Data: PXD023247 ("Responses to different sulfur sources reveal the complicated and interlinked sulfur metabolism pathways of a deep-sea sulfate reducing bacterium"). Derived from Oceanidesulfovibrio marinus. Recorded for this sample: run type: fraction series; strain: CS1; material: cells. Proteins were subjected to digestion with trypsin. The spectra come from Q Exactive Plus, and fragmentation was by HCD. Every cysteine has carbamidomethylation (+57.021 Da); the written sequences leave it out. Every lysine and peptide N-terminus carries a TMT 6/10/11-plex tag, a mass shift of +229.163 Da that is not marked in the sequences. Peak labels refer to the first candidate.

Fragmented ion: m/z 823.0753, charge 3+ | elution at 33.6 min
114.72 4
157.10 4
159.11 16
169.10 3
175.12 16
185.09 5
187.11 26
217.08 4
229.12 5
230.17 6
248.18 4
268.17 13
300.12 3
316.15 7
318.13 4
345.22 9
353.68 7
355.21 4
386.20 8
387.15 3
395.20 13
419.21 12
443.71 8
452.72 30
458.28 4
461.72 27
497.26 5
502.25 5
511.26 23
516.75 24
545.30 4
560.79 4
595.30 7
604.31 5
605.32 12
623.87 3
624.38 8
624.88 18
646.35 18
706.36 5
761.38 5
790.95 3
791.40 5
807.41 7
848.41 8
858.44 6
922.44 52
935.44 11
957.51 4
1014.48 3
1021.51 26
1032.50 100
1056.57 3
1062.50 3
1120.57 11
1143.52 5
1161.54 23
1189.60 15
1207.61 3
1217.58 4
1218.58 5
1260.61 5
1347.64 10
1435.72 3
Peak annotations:
* 175.12 = y1
* 345.22 = y3
* 545.30 = y5
* 646.35 = y6
* 761.38 = y7
* 848.41 = y8
* 935.44 = y9
* 1032.50 = y10
* 516.75 = y10^2
* 1161.54 = y11
* 1260.61 = y12
* 1347.64 = y13
* 458.28 = b2
* 605.32 = b3
* 706.36 = b4
* 807.41 = b5
* 922.44 = b6
* 1021.51 = b7
* 1120.57 = b8
* 1207.61 = b9
* 1435.72 = b11
* 1014.48 = y10-18
* 1143.52 = y11-18
* 858.44 = b6-64
* 957.51 = b7-64
* 1056.57 = b8-64
* 1189.60 = b9-18
* 157.10 = internal PS-28
* 159.11 = internal VS-28
* 169.10 = internal VS-18
* 185.09 = internal PS
* 187.11 = internal VS
* 217.08 = internal TD
* 229.12 = internal VE
* 300.12 = internal TTD-18
* 316.15 = internal TDV
* 318.13 = internal TTD
* 387.15 = internal PSSD
* 230.17 = cleaved tag
Candidate: DIM[+15.9949]TTDVVSVEPSSDTAEAVR [confident]
Mods: oxidation on M3
Chemical formula: C99[13C]4H172N25[15N]O41S
Matched intensity: 68%
Bonds covered: 17 of 20
Taxon: Oceanidesulfovibrio marinus
Neutral mass: 2466.204 Da
Order not fixed by the main ion series: D1-I2, A17-E18, A19-V20